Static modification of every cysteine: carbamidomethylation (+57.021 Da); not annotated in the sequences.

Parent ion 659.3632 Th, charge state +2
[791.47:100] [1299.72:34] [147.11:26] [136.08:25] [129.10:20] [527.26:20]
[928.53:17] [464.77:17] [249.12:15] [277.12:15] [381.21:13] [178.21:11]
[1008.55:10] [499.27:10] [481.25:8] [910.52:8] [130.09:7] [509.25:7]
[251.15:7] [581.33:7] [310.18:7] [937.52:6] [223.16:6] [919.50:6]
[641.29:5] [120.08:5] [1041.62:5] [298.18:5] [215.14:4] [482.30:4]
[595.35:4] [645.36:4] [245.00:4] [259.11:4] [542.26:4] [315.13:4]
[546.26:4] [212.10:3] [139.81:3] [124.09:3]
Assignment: EFLHPISIAYK [0.99]
PTMs: none; Molecular formula: C64H96N14O16; Precursor mass error: -0.8 ppm; Matched intensity: 80%; Backbone bonds with an ion: 7 of 10; Protein: Probable isoaspartyl peptidase/L-asparaginase GA20639 isoform X1 (LOC113491893, A0A7E5V9E1); Protein positions: 179-189; Organism: Trichoplusia ni; Precursor neutral mass: 1316.712 Da
Fragment matches: 120.08 [imm(F)]; 129.10 [y(1)-H2O]; 130.09 [y(1)-NH3]; 136.08 [imm(Y)]; 147.11 [y(1)]; 223.16 [internal LH-CO]; 249.12 [a(2)]; 251.15 [internal LH]; 259.11 [b(2)-H2O]; 277.12 [b(2)]; 298.18 [internal PIS]; 310.18 [y(2)]; 381.21 [y(3)]; 464.77 [y(8)²⁺]; 482.30 [internal PISIA]; 499.27 [a(4)]; 509.25 [b(4)-H2O]; 527.26 [b(4)]; 581.33 [y(5)]; 791.47 [y(7)]; 910.52 [y(8)-H2O]; 919.50 [b(8)-H2O]; 928.53 [y(8)]; 937.52 [b(8)]; 1008.55 [b(9)]; 1041.62 [y(9)]

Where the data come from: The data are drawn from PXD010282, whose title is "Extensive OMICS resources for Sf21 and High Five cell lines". Organisms in this study: Spodoptera frugiperda and Trichoplusia ni. The sample: strain: High Five; material: cells; extract: tryptic peptides, high pH reversed-phase prefractionated; method: MaxQuant Andromeda peak list, HCD FTMS. The proteins had been digested by trypsin. Where isotope peaks gave a fragment's charge, it was converted to its singly charged m/z.